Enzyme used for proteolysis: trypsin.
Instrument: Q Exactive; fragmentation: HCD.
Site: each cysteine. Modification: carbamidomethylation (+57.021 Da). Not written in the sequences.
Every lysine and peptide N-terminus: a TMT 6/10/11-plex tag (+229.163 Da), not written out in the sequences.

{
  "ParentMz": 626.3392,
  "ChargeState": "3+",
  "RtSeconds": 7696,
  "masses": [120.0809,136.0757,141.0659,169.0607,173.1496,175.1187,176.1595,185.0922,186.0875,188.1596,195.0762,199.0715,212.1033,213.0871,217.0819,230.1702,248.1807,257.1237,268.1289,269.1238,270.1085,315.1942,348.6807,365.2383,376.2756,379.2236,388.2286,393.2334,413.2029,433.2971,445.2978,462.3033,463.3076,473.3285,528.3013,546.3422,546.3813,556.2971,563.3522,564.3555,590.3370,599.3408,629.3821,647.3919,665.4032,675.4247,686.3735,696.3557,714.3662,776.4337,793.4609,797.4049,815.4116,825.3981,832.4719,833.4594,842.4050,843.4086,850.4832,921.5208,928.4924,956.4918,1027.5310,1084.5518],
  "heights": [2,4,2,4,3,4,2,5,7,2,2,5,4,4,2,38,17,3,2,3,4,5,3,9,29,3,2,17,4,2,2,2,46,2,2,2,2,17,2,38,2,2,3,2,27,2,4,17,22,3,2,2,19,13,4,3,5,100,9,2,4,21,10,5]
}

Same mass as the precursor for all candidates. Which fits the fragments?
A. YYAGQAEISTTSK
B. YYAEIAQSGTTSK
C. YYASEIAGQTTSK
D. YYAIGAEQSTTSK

C

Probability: 99%
Assignments:
- y(1)+, 376.2756
- y(2)+, 463.3076
- y(3)+, 564.3555
- y(4)+, 665.4032
- y(5)+, 793.4609
- y(6)+, 850.4832
- y(7)+, 921.5208
- b(1)+, 393.2334
- b(2)+, 556.2971
- b(4)+, 714.3662
- b(5)+, 843.4086
- b(6)+, 956.4918
- b(7)+, 1027.5310
- b(8)+, 1084.5518
- y(2)-H2O+, 445.2978
- y(3)-H2O+, 546.3422
- y(4)-H2O+, 647.3919
- y(5)-NH3+, 776.4337
- y(5)-H2O++, 388.2286
- y(6)-H2O+, 832.4719
- y(6)-NH3+, 833.4594
- b(4)-H2O+, 696.3557
- b(5)-H2O+, 825.3981
- a(1)+, 365.2383
- a(2)+, 528.3013
- a(3)+, 599.3408
- a(4)+, 686.3735
- a(5)+, 815.4116
- a(6)+, 928.4924
- GQ internal, 186.0875
- SE-H2O internal, 199.0715
- SE internal, 217.0819
- AGQ internal, 257.1237
- Y immonium, 136.0757
- whole tag, 230.1702